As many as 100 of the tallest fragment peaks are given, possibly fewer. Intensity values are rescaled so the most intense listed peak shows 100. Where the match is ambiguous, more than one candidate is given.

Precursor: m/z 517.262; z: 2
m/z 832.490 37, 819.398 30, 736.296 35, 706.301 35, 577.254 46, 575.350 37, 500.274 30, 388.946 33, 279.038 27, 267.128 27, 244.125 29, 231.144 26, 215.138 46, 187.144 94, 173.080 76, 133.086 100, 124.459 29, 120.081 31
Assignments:
y5: 577.25
y6 +E: 706.30
y7 +L: 819.40
b2 +TL: 215.14
a2: 187.14
Candidates: {"TLLEGEESR": "probable"}
Elemental formula: C42H72N12O18 | Calculated monoisotopic mass: 1032.5088 Da | Explained intensity: 33% | Bond coverage: 3 of 8 | Residues whose order the peaks leave open: T1-L2, G5-R9

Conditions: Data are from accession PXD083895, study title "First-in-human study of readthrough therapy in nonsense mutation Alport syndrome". The sample material stems from Homo sapiens. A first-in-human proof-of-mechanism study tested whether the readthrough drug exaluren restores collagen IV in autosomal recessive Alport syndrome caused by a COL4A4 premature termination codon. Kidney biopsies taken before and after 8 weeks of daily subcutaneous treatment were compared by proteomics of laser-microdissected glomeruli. Conditions of this sample: material: laser-microdissected glomeruli from FFPE kidney biopsy. Digestion enzyme: trypsin. Instrument = Orbitrap Fusion Lumos; fragmentation = HCD.